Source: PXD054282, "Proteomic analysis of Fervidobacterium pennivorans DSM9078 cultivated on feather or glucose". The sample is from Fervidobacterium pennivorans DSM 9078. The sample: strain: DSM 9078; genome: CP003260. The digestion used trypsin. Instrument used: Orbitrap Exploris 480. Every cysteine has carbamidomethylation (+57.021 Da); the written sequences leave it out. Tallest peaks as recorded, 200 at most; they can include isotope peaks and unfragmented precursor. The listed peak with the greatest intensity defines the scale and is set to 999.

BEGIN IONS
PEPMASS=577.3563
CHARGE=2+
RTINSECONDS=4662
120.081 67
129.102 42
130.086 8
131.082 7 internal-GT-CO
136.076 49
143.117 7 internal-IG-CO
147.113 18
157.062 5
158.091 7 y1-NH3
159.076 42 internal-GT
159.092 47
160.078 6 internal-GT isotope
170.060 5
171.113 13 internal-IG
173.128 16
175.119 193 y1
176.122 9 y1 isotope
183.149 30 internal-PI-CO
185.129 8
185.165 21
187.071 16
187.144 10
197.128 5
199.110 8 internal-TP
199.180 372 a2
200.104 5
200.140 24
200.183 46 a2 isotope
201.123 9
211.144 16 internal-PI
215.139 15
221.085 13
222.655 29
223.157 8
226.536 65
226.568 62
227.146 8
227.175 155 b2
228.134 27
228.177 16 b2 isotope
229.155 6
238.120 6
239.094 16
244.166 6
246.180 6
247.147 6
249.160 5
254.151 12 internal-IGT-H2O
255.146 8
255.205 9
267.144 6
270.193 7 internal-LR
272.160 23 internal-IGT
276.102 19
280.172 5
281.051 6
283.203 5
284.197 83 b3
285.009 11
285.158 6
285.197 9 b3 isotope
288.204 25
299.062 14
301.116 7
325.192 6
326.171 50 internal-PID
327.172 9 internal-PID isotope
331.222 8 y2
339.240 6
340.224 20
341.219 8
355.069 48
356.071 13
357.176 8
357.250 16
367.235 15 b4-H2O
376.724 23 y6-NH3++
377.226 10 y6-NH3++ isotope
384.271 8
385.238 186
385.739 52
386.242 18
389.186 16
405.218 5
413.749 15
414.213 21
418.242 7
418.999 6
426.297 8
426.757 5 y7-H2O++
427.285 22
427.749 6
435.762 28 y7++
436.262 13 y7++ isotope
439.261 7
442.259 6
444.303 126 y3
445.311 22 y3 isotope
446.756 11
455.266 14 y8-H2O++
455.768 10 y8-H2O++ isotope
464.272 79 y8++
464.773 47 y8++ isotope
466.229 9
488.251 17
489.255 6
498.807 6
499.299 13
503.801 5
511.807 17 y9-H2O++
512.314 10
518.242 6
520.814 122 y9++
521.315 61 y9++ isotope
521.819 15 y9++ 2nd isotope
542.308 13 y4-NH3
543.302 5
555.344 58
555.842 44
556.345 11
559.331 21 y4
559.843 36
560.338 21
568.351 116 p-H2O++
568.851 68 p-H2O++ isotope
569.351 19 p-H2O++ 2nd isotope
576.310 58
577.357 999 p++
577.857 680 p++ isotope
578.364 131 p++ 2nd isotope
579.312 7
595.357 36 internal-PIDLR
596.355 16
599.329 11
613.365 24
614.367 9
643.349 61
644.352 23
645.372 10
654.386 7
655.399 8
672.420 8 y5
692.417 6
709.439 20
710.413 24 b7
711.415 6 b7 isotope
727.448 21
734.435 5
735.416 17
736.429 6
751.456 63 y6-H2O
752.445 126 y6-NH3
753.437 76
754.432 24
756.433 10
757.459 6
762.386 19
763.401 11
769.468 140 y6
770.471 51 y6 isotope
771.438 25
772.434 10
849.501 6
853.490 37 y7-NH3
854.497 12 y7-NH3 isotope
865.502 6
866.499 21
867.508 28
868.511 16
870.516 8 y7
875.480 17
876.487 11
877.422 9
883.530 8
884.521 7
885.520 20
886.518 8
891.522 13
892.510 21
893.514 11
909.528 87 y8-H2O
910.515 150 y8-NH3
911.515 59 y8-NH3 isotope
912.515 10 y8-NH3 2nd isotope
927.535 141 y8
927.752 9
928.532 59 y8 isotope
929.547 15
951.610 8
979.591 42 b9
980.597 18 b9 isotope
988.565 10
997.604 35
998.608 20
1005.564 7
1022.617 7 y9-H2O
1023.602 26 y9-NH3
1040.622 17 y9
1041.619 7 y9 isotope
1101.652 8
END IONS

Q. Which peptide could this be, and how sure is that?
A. IIGTPIDLRR
Chance of being right: 99%